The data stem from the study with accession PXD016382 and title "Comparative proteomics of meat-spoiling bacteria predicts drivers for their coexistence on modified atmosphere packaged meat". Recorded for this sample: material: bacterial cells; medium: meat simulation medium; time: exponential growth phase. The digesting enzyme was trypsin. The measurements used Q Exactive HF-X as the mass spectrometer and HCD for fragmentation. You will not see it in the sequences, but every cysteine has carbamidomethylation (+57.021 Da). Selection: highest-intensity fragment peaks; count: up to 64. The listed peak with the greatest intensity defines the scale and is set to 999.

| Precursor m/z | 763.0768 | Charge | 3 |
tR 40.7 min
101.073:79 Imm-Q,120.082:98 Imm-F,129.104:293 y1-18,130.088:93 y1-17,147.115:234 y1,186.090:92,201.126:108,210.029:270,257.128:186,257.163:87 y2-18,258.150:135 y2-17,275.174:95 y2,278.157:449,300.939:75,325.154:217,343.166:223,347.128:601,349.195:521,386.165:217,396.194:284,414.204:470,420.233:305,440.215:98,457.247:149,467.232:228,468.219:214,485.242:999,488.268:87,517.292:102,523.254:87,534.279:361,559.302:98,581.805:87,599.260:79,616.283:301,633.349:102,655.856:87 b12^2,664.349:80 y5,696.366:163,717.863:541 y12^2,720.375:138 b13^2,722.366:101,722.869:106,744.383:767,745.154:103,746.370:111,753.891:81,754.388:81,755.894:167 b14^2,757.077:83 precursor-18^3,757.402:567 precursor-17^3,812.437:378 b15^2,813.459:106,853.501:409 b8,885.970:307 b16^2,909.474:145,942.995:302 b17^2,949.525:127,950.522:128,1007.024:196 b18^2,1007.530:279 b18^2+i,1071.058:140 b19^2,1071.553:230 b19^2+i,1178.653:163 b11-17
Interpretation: RGQVVVVDGERDEALFNQQK 0.90
PTMs: none
Chemical formula: C97H159N31O33
Bonds covered: 9 of 19
Precursor neutral mass: 2286.209 Da